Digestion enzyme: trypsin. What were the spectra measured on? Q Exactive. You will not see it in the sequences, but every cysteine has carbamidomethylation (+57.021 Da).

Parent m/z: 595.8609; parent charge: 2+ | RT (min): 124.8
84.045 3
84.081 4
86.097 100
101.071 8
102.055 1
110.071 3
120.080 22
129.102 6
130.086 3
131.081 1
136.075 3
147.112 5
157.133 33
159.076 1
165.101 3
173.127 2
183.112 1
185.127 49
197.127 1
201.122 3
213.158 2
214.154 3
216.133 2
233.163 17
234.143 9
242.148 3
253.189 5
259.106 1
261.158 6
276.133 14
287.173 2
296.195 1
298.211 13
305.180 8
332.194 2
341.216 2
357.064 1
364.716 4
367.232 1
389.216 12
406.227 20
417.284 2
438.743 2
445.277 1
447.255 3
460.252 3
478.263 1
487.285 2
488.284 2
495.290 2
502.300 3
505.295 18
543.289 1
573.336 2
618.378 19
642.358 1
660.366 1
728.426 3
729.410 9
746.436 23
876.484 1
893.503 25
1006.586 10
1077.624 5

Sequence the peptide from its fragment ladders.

The precursor at m/z 595.8609, charge 2+, has a neutral mass of 1189.707 Da.

Here is the y series, read from the C-terminus and starting from water plus a proton (19.018):
y1 147.112: +128.094 = K
y2 234.143: +87.031 = S
y3 305.180: +71.037 = A
y4 406.227: +101.047 = T
y5 505.295: +99.068 = V
y6 618.378: +113.083 = L/I
y7 746.436: +128.058 = Q
y8 893.503: +147.067 = F
y9 1006.586: +113.083 = L/I
y10 1077.624: +71.038 = A
Last y ion to whole peptide (MH+): 113.09 = L/I

b ladder as read from the N-terminus, with a proton (1.007) as the base:
b2 185.127: +184.120 = possibly A + L/I
b3 298.211: +113.084 = L/I
b4 445.277: +147.066 = F
b5 573.336: +128.059 = Q

Matched peptide: LALFQIVTASK. Calculated mass: 1189.707 Da. The mass differences alone cannot distinguish L from I.

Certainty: firm, 99%
Annotation:
mz,ion
84.045,immonium Q-NH3
84.081,immonium K-NH3
86.097,immonium L/I
101.071,immonium Q
120.080,immonium F
129.102,y1-H2O
130.086,y1-NH3
131.081,AS-CO internal
147.112,y1
157.133,a2
159.076,AS internal
173.127,VT-CO internal
183.112,VT-H2O internal
185.127,b2
201.122,VT internal
213.158,IV internal
214.154,QI-CO internal
216.133,y2-H2O
233.163,LF-CO internal
234.143,y2
242.148,QI internal
261.158,LF internal
276.133,FQ internal
287.173,y3-H2O
298.211,b3
305.180,y3
332.194,ALF internal
341.216,QIV internal
364.716,y7-H2O²⁺
389.216,LFQ internal
406.227,y4
417.284,a4
438.743,y8-NH3²⁺
445.277,b4
447.255,y8²⁺
460.252,ALFQ internal
487.285,y5-H2O
488.284,FQIV internal
502.300,LFQI internal
505.295,y5
573.336,b5
618.378,y6
728.426,y7-H2O
729.410,y7-NH3
746.436,y7
876.484,y8-NH3
893.503,y8
1006.586,y9
1077.624,y10